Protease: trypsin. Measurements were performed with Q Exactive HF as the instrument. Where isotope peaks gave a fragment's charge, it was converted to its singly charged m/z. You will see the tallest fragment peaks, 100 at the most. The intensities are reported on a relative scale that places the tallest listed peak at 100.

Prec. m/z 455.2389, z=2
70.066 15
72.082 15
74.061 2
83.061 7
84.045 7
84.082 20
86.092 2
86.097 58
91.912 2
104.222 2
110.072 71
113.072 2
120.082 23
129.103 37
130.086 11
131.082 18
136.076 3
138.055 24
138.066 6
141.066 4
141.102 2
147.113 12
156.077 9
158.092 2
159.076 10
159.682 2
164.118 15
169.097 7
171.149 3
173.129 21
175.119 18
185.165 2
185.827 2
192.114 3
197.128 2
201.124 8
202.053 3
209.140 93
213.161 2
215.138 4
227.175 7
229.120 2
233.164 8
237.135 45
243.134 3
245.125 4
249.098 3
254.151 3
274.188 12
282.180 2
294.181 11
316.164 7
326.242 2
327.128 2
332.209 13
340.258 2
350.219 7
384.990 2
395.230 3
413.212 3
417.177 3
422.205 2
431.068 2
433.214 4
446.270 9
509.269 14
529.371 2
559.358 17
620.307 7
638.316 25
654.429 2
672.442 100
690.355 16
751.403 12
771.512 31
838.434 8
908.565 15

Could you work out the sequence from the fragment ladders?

The uncharged mass of the precursor at m/z 455.2389 (2+) is 908.463 Da.

Here is the y series, read from the C-terminus and starting from water plus a proton (19.018):
y1 147.113: +128.095 = K
y2 294.181: +147.068 = F
y3 395.230: +101.049 = T
y4 509.269: +114.039 = N
y5 638.316: +129.047 = E
y6 751.403: +113.087 = L/I
y7 838.434: +87.031 = S
From the final y ion to the full peptide (MH+): 71.04 = A

The assignment is ASLENTFK, and calculation gives its mass as 908.460 Da. Note that the steps do not separate L from I.

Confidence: 99%
Peak annotations: 74.06 Imm-T, 84.05 Imm-E-H2O, 84.08 Imm-K-NH3, 86.10 Imm-L/I, 120.08 Imm-F, 129.10 y1-H2O, 130.09 y1-NH3, 131.08 a2, 141.07 b2-H2O, 147.11 y1, 159.08 b2, 254.15 b3-H2O, 294.18 y2, 395.23 y3, 509.27 y4, 620.31 y5-H2O, 638.32 y5, 751.40 y6, 838.43 y7